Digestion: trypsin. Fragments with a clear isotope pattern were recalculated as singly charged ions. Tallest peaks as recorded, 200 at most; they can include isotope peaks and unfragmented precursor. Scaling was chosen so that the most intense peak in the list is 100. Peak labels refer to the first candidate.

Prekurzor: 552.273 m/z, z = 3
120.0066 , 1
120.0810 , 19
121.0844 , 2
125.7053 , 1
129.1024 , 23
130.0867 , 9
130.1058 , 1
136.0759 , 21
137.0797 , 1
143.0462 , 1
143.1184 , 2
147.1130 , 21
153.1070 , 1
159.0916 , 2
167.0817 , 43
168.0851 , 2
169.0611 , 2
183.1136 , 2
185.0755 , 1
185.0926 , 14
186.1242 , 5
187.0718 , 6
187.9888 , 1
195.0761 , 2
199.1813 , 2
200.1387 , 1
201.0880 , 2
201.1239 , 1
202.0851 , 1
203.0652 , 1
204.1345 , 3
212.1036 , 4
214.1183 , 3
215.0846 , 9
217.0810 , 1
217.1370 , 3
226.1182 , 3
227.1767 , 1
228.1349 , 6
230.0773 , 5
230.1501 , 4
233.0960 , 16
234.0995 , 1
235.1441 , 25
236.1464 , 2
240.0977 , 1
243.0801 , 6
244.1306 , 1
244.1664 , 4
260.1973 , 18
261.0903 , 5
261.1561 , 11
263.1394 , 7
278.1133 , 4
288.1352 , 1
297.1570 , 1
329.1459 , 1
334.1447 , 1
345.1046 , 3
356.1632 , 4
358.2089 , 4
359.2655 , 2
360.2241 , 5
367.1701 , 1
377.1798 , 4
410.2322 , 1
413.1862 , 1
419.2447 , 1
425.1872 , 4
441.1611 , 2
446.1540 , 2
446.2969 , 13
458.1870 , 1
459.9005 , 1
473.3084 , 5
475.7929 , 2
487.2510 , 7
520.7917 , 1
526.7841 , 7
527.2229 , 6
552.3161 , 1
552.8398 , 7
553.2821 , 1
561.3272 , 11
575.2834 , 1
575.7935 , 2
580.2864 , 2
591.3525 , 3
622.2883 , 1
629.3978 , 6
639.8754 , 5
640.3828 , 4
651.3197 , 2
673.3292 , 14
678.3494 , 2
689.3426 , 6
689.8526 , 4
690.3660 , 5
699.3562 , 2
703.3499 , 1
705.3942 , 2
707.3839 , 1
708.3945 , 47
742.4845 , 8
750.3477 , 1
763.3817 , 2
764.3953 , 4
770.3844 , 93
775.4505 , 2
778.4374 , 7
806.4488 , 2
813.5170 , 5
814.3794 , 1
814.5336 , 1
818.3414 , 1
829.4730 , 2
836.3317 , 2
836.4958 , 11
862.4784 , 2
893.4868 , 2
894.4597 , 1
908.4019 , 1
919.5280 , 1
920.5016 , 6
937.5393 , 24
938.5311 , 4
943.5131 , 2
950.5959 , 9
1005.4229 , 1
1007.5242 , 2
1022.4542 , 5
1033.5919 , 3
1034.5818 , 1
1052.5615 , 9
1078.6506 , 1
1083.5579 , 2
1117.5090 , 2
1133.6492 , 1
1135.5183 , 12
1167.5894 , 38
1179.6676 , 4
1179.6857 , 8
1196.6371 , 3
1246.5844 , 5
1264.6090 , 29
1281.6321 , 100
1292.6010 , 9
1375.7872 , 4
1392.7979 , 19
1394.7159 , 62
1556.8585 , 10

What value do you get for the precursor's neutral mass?
Using (m/z − 1.00728) × 3, the mass is 1653.797 Da.

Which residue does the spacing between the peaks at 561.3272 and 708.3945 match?
The gap equals 147.0673 and corresponds to phenylalanine (F), which has a residue mass of 147.0684.

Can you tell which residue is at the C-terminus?
Lysine, symbol K.

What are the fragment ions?
- 147.1130: y_1
- 260.1973: y_2
- 359.2655: y_3
- 446.2969: y_4
- 561.3272: y_5
- 708.3945: y_6
- 836.4958: y_7
- 937.5393: y_8
- 1052.5615: y_9
- 526.7841: y_9^2
- 1167.5894: y_10
- 1281.6321: y_11
- 1394.7159: y_12
- 763.3817: y_13^2
- 261.0903: b_2
- 129.1024: y_1-18
- 130.0867: y_1-17
- 410.2322: y_7-17^2
- 919.5280: y_8-18
- 920.5016: y_8-17
- 1264.6090: y_11-17
- 689.3426: y_12-17^2
- 243.0801: b_2-18
- 356.1632: b_3-18
- 233.0960: a_2
- 200.1387: int. LN-28
- 203.0652: int. DS
- 217.0810: int. DT
- 228.1349: int. LN
- 230.0773: int. ND
- 230.1501: int. TK
- 345.1046: int. NDD
- 446.1540: int. NDDT
- 458.1870: int. LNDD
- 120.0810: imm. F
- 121.0844: imm. F+i
- 130.1058: y_1-18+i
- 234.0995: a_2+i

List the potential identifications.
  EMLNDDTKFDSVLK	almost certain

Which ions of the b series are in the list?
b2.

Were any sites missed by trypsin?
The number of missed sites is 1: after K8.

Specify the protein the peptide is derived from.
SFRICE_003121 (LOC118274903, A0A2H1V3M7, Spodoptera frugiperda), residues 23 to 36 (other genes whose proteins hold it: 1).

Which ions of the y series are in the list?
y1, y2, y3, y4, y5, y6, y7, y8, y9, y10, y11, y12 and y13.